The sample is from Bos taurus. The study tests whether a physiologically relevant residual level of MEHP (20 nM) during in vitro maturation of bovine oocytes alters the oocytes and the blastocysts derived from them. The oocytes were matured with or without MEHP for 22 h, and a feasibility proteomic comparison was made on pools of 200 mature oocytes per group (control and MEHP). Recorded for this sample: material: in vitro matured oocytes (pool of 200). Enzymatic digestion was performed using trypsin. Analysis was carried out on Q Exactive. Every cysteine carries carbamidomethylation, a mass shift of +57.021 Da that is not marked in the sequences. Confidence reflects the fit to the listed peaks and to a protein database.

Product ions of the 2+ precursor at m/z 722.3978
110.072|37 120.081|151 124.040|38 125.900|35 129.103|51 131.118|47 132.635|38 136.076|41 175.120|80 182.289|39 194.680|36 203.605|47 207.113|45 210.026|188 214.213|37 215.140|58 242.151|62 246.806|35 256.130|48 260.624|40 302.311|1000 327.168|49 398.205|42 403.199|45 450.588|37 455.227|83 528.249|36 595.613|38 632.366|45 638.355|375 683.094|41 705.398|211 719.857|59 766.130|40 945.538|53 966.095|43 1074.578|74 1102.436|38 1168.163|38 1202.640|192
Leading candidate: LQQEIESLKAER
Probability: 90%
Other contenders: none in contention
Chemical formula: C61H106N18O22
Theoretical neutral mass: 1442.7729 Da
Share of listed intensity explained: 12%
Protein match: Coiled-coil domain-containing protein 93 (CCDC93, A0AAA9RRF6)
Residues: 474-485
Neutral mass: 1442.781 Da
Order taken from the database: L1-Q2, I5-E11
Interpreted peaks: 175.120 y1, 242.151 b2, 945.538 y8, 1074.578 y9, 1202.640 y10